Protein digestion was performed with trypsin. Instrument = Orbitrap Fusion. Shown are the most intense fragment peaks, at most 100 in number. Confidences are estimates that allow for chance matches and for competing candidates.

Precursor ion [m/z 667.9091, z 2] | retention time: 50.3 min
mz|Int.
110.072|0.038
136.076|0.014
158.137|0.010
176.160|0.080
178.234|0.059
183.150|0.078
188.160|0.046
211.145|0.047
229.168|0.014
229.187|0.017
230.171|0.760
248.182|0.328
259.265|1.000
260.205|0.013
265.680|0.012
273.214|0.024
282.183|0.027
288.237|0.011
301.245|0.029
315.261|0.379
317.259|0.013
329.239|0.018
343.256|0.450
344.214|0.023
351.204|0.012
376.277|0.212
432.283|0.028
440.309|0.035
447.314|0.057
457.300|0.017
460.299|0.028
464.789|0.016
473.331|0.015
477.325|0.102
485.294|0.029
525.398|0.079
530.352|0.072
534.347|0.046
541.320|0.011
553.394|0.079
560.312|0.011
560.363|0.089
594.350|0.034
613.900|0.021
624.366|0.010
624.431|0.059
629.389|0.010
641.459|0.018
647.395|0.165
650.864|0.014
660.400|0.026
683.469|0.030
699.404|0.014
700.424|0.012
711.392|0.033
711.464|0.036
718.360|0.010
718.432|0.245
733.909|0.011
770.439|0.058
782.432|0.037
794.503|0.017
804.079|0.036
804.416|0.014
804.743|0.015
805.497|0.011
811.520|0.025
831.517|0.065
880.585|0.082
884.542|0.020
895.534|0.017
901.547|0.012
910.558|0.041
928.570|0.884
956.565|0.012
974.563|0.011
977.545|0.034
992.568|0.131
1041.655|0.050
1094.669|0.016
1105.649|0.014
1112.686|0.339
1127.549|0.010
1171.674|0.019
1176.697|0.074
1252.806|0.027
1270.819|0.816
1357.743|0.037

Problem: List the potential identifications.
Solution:
1) (+229.16)-LPIASM(+15.99)TK(+229.16)	0.99

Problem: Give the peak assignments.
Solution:
928.570 → y7-CH4SO
230.171 → tag ion
343.256 → b1
315.261 → a1
718.432 → y5-CH4SO
376.277 → y1
647.395 → y4-CH4SO
992.568 → y7
477.325 → y2
560.363 → y3-CH4SO
525.398 → a3
553.394 → b3
831.517 → y6-CH4SO
624.431 → b4
782.432 → y5
711.464 → b5
440.309 → b2
711.392 → y4
683.469 → a5
460.299 → y2-NH3
282.183 → internal PIA
794.503 → b6-CH4SO
974.563 → y7-H2O
624.366 → y3

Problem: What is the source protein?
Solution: D-alanyl-D-alanine carboxypeptidase DacA (dacA, P08750), residues 63 to 70.

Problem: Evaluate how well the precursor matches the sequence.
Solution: Since the calculated m/z is 667.9095, the error works out to -0.6 ppm.

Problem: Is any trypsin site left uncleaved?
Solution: Zero.